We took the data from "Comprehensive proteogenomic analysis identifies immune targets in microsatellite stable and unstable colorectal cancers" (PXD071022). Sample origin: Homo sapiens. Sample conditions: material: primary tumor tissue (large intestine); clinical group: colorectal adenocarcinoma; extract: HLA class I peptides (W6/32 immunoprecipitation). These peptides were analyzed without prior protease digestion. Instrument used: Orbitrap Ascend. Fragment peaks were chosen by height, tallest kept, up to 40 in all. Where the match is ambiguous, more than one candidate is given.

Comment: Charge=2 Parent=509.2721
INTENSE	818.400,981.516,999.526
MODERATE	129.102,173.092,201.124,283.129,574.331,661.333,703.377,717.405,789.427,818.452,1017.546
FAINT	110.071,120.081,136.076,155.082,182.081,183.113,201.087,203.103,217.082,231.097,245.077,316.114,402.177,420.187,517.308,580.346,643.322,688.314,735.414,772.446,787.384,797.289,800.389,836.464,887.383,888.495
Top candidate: EVKAAVHTY
Est. probability: 99%
Other contenders: n/a
Molecular formula: C46H72N12O14
Calculated mass: 1016.5291 Da
Error: +0.5 ppm
Bonds covered: 6 of 8
Stretches of unproven order: A4-V6
Ion assignments: 818.45 b8-H2O+; 717.41 b7-H2O+; 789.43 y7+; 661.33 y6+; 283.13 y2+; 201.12 a2+; 836.46 b8+; 580.35 b6-H2O+; 110.07 imm(H); 420.19 y3+; 643.32 y6-H2O+; 182.08 y1+; 402.18 y3-H2O+; 888.50 y8+; 136.08 imm(Y); 735.41 b7+
Likely also present: AEDEGTQRL (2+, m/z 509.74): 201.09 b2+; 316.11 b3+; 517.31 y4+; 574.33 y5+; 703.38 y6+; 818.40 y7+; 887.38 b8+